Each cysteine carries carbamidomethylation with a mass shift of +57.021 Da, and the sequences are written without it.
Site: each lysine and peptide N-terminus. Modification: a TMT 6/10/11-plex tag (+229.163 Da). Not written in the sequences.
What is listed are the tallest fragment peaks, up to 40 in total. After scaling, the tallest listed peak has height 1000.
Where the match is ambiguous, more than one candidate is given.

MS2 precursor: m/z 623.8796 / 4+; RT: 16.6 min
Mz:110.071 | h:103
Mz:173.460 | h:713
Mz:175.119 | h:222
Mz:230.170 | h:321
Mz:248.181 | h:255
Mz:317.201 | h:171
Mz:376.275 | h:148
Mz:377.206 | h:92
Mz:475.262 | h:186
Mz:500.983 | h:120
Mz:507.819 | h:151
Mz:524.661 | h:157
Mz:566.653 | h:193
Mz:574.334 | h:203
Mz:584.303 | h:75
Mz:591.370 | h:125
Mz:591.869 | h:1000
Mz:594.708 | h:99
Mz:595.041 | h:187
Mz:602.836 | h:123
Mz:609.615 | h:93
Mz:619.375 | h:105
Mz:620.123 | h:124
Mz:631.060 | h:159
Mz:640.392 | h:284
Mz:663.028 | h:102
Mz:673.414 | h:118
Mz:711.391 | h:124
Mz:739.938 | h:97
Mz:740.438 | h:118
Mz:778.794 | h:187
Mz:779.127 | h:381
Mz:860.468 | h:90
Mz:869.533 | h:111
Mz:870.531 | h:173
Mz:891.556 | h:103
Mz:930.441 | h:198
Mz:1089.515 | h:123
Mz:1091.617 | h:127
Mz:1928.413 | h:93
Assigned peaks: imm(H) at 110.071, y(1) at 175.119, cleaved tag at 230.170, y(4) at 475.262, b(7)+++ at 500.983, b(5)++ at 507.819, b(8)+++ at 524.661, y(5) at 574.334, b(10)+++ at 594.708, b(10)+++ iso1 at 595.041, prec-H2O++++ at 619.375, b(11)+++ at 640.392, b(12)+++ at 673.414, y(6) at 711.391, y(11)++ at 739.938, y(11)++ iso1 at 740.438, b(10)++ at 891.556
Candidate: QAIKDKEAPLHVAQTR - very likely
Modifications: only the fixed ones
Formula: C102[13C]12H193N28[15N]3O30
Cleavages seen: 7 of 15
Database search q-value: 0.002
Protein: Tektin-4 (TEKT4, Q8WW24)
Protein's organism: Homo sapiens

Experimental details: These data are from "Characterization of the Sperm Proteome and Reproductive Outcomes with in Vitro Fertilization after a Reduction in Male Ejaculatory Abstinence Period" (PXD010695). The analysed material came from Homo sapiens. The sample: material: sperm from semen; clinical group: normal. Proteolysis was carried out with trypsin. Instrument and fragmentation method: Orbitrap Fusion, HCD.